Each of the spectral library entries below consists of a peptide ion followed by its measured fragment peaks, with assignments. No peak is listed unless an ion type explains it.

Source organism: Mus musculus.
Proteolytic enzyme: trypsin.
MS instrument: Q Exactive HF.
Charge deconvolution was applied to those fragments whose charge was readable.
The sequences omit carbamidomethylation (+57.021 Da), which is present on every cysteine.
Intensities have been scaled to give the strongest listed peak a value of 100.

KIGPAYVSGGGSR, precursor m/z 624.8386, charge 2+
-----
101.108|8 = a(1)
112.087|4 = immonium R-NH3
136.076|6 = immonium Y
175.119|19 = y(1)
224.176|7 = b(2)-H2O
226.118|5 = internal GPA
242.186|20 = b(2)
245.125|3 = y(2)-NH3
299.207|6 = b(3)
389.182|3 = internal GPAY
433.215|6 = y(5)
475.738|5 = y(10)(2+)
520.248|24 = y(6)
619.316|25 = y(7)
782.379|16 = y(8)
853.414|5 = y(9)
950.467|20 = y(10)
1007.490|100 = y(11)
1120.573|18 = y(12)
1248.669|62 = p
-----
P(correct): 0.99